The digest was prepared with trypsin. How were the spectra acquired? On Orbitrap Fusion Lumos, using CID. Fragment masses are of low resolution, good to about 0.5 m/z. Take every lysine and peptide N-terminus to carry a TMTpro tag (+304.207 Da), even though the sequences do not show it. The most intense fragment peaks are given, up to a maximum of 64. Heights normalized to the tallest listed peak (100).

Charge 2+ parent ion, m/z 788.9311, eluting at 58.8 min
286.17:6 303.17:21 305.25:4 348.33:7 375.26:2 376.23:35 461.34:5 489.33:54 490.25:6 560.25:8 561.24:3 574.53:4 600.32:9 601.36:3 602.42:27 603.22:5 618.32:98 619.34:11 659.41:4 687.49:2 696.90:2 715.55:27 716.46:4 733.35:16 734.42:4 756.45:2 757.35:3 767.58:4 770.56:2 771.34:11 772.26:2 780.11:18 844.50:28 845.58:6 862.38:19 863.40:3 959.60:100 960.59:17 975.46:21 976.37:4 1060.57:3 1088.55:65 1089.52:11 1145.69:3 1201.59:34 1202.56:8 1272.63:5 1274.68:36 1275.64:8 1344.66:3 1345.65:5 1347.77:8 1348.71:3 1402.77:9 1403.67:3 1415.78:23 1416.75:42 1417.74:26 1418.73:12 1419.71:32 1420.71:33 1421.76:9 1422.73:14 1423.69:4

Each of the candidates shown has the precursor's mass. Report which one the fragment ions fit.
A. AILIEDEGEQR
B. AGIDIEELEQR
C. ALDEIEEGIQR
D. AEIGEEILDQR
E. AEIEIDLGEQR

It is A, AILIEDEGEQR. Matched b and y fragment ions: 17 for A, 7 for B, 12 for C, 8 for D and 13 for E.

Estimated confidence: 0.99
Ion assignments: 303.17: y2 +QR | 618.32: y5 +EGE | 733.35: y6 +D | 862.38: y7 +E | 975.46: y8 +I | 1088.55: y9 +L | 1201.59: y10 +I | 376.23: b1 +A | 602.42: b3 +IL | 715.55: b4 +I | 844.50: b5 +E | 959.60: b6 +D | 1145.69: b8 +EG | 1274.68: b9 +E | 1402.77: b10 +Q | 286.17: y2-NH3 | 600.32: y5-H2O | 348.33: a1 | 461.34: a2 | 574.53: a3 | 687.49: a4 | 1060.57: a7 | 489.33: b2 or y4 | 780.11: p-H2O++ | 603.22: b3 M+1 | 619.34: y5 M+1 | 716.46: b4 M+1 | 734.42: y6 M+1 | 845.58: b5 M+1 | 863.40: y7 M+1 | 960.59: b6 M+1 | 976.37: y8 M+1 | 1089.52: y9 M+1 | 1202.56: y10 M+1 | 1275.64: b9 M+1 | 1403.67: b10 M+1